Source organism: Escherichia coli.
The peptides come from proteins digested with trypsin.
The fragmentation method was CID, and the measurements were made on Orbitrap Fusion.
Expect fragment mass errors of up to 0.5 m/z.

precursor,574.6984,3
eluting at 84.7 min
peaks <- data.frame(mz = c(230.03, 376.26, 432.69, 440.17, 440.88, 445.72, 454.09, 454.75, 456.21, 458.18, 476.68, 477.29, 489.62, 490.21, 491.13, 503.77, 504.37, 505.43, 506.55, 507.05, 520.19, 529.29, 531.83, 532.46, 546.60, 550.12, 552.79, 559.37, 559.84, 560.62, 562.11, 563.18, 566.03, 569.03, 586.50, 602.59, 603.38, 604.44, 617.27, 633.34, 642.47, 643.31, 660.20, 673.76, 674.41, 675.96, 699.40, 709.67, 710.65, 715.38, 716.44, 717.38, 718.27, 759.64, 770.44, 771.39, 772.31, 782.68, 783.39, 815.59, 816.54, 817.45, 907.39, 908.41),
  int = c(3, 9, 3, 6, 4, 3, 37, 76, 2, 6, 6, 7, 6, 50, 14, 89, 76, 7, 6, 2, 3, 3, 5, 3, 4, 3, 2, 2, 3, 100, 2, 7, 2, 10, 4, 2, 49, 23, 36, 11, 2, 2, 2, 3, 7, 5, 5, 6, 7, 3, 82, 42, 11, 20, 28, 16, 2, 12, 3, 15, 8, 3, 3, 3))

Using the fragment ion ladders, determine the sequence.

The precursor ion at m/z 574.6984 carries charge 3+, so its neutral mass is 1721.073 Da.

The y-ion series, read from the C-terminus, with a start of 19.018 (water plus a proton):
y1 376.26: +357.24 = K(+229.16)
y2 490.21: +113.95 = N
y3 603.38: +113.17 = L/I
y4 716.44: +113.06 = L/I
y5 815.59: +99.15 = V
Between the last y ion and the whole peptide (MH+): 906.49 = an unresolved gap

For the b series, read from the N-terminus and start from a proton (1.007):
b2 458.18: +457.17 = maybe D + L/I, or E + V, or M + P, or N + N, after taking off the terminal +229.16; order not shown
b3 529.29: +71.11 = A
b4 642.47: +113.18 = L/I
b5 770.44: +127.97 = Q

b 770.44 plus y 815.59 differs from the neutral mass plus two protons by 137.06 = H

Sequence with mass gaps: [457.17]ALQHVLLNK[TMT6plex]. L stands for leucine or isoleucine, which have the same mass.

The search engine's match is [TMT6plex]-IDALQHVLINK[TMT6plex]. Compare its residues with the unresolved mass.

- [TMT6plex]-ID: calculated 457.274, observed 457.17
Total: 1721.061 Da calculated, 1721.073 Da from the precursor.

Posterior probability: 99%
Fragment matches: b8²⁺ (560.62), b7²⁺ (503.77), y4 (716.44), b6²⁺ (454.75), y2 (490.21), y3 (603.38), y4 M+1 (717.38), b9²⁺ (617.27), b5 (770.44), y3 M+1 (604.44), b5 M+1 (771.39), y5 (815.59), y2 M+1 (491.13), y9²⁺ (633.34), precursor-H2O³⁺ (569.03), y1 (376.26), y5 M+1 (816.54), b2 (458.18), y4-NH3 (699.40), b3 (529.29), b4 (642.47)